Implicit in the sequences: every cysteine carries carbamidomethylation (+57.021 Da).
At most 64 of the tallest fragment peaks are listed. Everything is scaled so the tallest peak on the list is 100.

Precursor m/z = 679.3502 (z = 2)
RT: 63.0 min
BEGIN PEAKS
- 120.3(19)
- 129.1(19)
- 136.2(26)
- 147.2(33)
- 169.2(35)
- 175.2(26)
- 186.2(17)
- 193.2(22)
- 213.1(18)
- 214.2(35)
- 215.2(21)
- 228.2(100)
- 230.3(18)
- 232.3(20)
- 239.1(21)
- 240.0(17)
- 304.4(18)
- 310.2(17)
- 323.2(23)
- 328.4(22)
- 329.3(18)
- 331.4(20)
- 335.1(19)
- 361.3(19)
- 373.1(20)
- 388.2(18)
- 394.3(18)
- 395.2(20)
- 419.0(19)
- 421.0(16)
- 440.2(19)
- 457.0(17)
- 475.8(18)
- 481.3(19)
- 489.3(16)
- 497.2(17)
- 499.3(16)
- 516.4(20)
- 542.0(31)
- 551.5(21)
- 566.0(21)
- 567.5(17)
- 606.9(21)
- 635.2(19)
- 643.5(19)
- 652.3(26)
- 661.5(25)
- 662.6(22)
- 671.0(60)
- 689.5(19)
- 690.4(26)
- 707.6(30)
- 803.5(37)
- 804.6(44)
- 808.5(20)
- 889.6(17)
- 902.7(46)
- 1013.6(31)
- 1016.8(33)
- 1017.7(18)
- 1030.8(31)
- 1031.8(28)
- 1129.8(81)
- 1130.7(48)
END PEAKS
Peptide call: GAVNPHDLLMYK, good
Modified residues: none
Precursor error: -0.1 ppm
Bonds covered: 6 of 11
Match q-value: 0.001
Measured neutral mass: 1356.686 Da
Order taken from the database: G1-A2, P5-L8, L9-M10
Explained peaks:
- 228.2: b3
- 1130.7: y9
- 804.6: b8
- 147.2: y1
- 1016.8: y8
- 136.2: imm Y
- 566.0: y9²⁺
- 129.1: b2
- 1017.7: y8 13C
- 889.6: a9
- 310.2: y2

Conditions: The material is from Deinococcus radiodurans R1 = ATCC 13939 = DSM 20539. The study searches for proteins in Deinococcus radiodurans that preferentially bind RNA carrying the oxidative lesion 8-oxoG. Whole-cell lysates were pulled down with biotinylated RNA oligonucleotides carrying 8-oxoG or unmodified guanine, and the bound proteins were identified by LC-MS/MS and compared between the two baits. The sample: strain: R1 (ATCC 13939); material: whole-cell lysate; genotype: wild type; treatment: 8-oxoG-modified RNA bait; medium: TGY; time: harvested at OD600 0.8; extract: RNA affinity pull-down eluate. Proteolysis: trypsin. Fragmentation by HCD. Fragment m/z values are accurate only to about 0.5.